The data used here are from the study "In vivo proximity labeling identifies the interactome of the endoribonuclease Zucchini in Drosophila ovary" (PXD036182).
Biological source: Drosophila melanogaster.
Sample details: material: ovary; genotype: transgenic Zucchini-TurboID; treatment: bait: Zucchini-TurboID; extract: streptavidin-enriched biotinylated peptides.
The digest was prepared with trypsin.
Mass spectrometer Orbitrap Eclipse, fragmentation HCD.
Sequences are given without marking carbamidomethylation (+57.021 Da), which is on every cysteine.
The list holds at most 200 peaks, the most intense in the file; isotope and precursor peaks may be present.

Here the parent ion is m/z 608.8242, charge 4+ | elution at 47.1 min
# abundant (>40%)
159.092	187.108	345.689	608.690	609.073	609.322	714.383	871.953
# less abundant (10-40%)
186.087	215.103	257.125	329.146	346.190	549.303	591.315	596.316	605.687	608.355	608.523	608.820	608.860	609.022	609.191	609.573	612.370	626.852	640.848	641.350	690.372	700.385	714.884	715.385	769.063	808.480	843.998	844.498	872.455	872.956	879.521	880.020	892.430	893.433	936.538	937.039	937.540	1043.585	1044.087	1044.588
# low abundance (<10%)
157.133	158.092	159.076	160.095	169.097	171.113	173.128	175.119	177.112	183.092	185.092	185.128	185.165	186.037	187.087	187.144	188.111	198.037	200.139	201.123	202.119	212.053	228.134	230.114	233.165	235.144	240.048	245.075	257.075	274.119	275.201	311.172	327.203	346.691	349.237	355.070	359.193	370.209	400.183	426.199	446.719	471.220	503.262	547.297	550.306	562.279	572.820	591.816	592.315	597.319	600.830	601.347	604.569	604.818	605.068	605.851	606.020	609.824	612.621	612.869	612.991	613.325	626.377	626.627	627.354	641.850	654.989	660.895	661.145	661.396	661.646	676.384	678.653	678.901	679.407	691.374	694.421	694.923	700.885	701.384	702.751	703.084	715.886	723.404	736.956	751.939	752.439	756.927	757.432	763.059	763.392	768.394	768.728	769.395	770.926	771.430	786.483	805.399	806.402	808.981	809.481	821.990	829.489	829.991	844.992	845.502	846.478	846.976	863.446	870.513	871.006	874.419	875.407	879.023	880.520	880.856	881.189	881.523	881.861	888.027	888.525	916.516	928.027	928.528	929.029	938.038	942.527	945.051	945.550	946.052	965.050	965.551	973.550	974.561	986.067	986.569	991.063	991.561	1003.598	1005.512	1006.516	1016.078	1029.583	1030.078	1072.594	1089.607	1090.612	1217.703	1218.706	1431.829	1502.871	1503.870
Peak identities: 690.372 y5; 345.689 y5^2+; 805.399 y6; 892.430 y7; 446.719 y7^2+; 1005.512 y8; 503.262 y8^2+; 612.991 y16^3+; 169.097 b2; 596.316 b6; 591.315 b12^2+; 640.848 b13^2+; 714.383 b14^2+; 770.926 b15^2+; 871.953 b17^2+; 874.419 y7-H2O; 875.407 y7-NH3; 863.446 b17-NH3^2+; 604.569 parent-NH3^4+; 608.820 parent^4+; 346.190 y5^2+ isotope; 346.691 y5^2+ 2nd isotope; 591.816 b12^2+ isotope; 592.315 b12^2+ 2nd isotope; 597.319 b6 isotope; 604.818 parent-NH3^4+ isotope; 605.068 parent-NH3^4+ 2nd isotope; 609.073 parent^4+ isotope; 609.322 parent^4+ 2nd isotope; 609.573 parent^4+ 3rd isotope; 613.325 y16^3+ isotope; 641.350 b13^2+ isotope; 641.850 b13^2+ 2nd isotope; 691.374 y5 isotope; 714.884 b14^2+ isotope; 715.385 b14^2+ 2nd isotope; 715.886 b14^2+ 3rd isotope; 771.430 b15^2+ isotope; 806.402 y6 isotope; 872.455 b17^2+ isotope; 872.956 b17^2+ 2nd isotope; 893.433 y7 isotope; 1006.516 y8 isotope
Best candidate: APVRGDGMRGLAVFISDIRNCK (0.90)
Theoretical neutral mass: 2431.2577 Da; Precursor mass error: +4.1 ppm; Bond coverage: 8 of 21; Protein: AP-2 complex subunit alpha (AP-2alpha, P91926); Measured neutral mass: 2431.268 Da